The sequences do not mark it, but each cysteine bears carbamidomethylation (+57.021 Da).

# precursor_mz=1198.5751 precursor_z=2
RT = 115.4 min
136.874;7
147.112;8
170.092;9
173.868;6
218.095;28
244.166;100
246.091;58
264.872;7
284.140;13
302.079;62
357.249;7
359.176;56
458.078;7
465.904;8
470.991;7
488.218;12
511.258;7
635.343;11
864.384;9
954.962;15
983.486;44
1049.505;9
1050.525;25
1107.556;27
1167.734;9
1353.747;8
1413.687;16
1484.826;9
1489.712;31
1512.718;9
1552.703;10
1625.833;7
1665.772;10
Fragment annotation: 147.112: y1 +K; 244.166: y2 +P; 635.343: y5 +LYD; 1050.525: y9; 1107.556: y10 +G; 1512.718: y14; 954.962: y17²⁺ +PWL; 246.091: b2 +NM; 359.176: b3 +I; 488.218: b4 +E; 218.095: a2; 284.140: internal PW
Sequence: NMIEPWLNGSFGPNGFLYDPK
How sure: probable
Modified residues: none
Molecular formula: C112H158N26O31S
Calculated mass: 2395.1307 Da
Intensity explained: 55%
Backbone bonds with an ion: 9 of 20
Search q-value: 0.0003
Neutral mass: 2395.136 Da

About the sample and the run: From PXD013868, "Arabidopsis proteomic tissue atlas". Sample origin: Arabidopsis thaliana. Atlas of the proteome and phosphoproteome of 30 tissues of Arabidopsis thaliana Col-0, with protein complex profiling by size-exclusion chromatography in leaf, flower and root, and a seed protein chase experiment with cycloheximide or MG132 over 8 to 24 h. Each sample was deeply fractionated offline, so runs are fractions of samples. Recorded for this sample: strain: Columbia-0; genotype: wild type. Digestion protease: trypsin. The spectra come from Q Exactive HF, and fragmentation was by HCD.